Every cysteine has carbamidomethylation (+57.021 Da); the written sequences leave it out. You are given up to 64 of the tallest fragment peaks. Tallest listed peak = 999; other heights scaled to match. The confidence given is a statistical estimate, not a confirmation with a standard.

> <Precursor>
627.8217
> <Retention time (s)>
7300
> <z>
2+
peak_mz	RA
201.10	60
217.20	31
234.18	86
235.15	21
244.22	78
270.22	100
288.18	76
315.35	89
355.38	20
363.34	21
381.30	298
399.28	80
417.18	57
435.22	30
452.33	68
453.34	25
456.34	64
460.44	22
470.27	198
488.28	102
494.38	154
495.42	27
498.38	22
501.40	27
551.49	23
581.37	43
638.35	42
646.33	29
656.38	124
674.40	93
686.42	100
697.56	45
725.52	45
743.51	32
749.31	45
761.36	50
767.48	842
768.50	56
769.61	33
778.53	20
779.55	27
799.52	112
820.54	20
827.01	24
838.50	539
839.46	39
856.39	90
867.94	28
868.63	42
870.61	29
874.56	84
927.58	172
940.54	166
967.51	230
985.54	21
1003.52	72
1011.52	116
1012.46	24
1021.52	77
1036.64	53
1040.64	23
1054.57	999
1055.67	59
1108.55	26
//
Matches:
* SLSEAWSLFSK (prob. 99%)
PTMs: none; Chemical formula: C58H87N13O18; Matched intensity: 75%; Neutral mass: 1253.629 Da; Order taken from the database: S1-L2
Explained peaks:
201.10,b2
217.20,y2-NH3
234.18,y2
270.22,b3-H2O
288.18,b3
363.34,y3-H2O
381.30,y3
399.28,b4-H2O
417.18,b4
470.27,b5-H2O
488.28,b5
494.38,y4
495.42,y4 iso1
581.37,y5
646.33,a6
656.38,b6-H2O
674.40,b6
743.51,b7-H2O
761.36,b7
767.48,y6
768.50,y6 iso1
820.54,y7-H2O
838.50,y7
839.46,y7 iso1
856.39,b8-H2O
874.56,b8
967.51,y8
1003.52,b9-H2O
1021.52,b9
1036.64,y9-H2O
1054.57,y9
1055.67,y9 iso1
1108.55,b10

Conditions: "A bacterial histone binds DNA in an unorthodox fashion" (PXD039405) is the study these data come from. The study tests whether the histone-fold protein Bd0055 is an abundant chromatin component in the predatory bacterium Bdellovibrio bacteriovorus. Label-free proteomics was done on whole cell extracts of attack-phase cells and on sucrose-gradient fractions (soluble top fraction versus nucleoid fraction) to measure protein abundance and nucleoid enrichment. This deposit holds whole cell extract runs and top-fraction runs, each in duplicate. Experimental condition: organism: Bdellovibrio bacteriovorus; material: cells; extract: sucrose gradient top fraction (soluble cytosolic proteins); method: LTQ Orbitrap Velos, CID, 120 min stepped gradient. Protein digestion was performed with trypsin. Fragmented using CID. Fragments were measured at unit resolution, so match them within 0.5 m/z.